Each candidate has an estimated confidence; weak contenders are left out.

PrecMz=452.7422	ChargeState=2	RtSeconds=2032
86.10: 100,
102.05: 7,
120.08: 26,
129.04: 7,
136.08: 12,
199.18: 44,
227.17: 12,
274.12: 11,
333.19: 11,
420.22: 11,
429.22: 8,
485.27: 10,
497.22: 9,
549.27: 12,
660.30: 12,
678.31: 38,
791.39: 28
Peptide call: LLEESWK
ID confidence: tentative
Other candidates: IIEESWK (tentative)
Precursor neutral mass: 903.470 Da
Labelled peaks for the first candidate: L/I immonium 86.10 | E immonium 102.05 | a(2) 199.18 | b(2) 227.17 | internal-SW 274.12 | y(2) 333.19 | y(3) 420.22 | y(4) 549.27 | y(5)-H2O 660.30 | y(5) 678.31 | y(6) 791.39

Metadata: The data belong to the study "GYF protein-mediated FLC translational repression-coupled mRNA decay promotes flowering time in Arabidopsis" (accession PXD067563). Sampled organism(s): Arabidopsis thaliana. Conditions of this sample: material: seedlings; time: 1 week old; genotype: wild type; treatment: GFP-Trap pull-down; extract: GFP-Trap immunoprecipitate, on-bead digest. The sample was digested using trypsin. How were the spectra acquired? On Orbitrap Eclipse, using HCD.